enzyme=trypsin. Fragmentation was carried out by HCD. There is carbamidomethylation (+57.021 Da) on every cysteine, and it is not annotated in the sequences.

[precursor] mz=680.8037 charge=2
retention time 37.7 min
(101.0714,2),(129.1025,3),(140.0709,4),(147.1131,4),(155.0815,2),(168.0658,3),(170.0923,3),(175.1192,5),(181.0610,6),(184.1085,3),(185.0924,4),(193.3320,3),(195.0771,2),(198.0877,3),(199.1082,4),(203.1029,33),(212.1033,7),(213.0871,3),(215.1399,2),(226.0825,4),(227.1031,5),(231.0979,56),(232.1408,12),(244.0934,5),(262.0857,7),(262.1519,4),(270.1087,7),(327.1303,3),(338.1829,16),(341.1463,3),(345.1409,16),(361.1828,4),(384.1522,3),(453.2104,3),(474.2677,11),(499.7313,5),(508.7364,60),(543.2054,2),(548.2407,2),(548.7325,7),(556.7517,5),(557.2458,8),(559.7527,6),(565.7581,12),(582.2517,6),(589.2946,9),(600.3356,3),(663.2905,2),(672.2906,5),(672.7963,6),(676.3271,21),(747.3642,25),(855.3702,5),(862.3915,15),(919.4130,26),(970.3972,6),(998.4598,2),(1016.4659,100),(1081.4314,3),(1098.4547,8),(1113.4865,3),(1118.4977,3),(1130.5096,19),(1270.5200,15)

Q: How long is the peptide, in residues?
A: It has 13 residues.

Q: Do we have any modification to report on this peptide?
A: Yes, this peptide has deamidation on Q11.

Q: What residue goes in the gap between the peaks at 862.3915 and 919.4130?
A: Gap 57.0215: glycine (G), residue mass 57.0215.

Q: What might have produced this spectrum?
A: TENPGDASDLQ(deam)GR
Certainty: 99%

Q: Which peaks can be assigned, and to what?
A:
PG internal: 155.0815
y1+: 175.1192
NP-CO internal: 184.1085
a2+: 203.1029
NP internal: 212.1033
b2-H2O+: 213.0871
EN-H2O internal: 226.0825
b2+: 231.0979
y2+: 232.1408
EN internal: 244.0934
PGD internal: 270.1087
b3-H2O+: 327.1303
ENP internal: 341.1463
b3+: 345.1409
y3+: 361.1828
NPGD internal: 384.1522
y4+: 474.2677
y10-H2O++: 499.7313
y10++: 508.7364
PGDASD internal: 543.2054
y11-H2O++: 556.7517
y11-NH3++: 557.2458
y11++: 565.7581
y5+: 589.2946
parent-NH3++: 672.2906
parent-NH3++ isotope: 672.7963
y6+: 676.3271
y7+: 747.3642
y8+: 862.3915
y9+: 919.4130
y10-H2O+: 998.4598
y10+: 1016.4659
y11-NH3+: 1113.4865
y11+: 1130.5096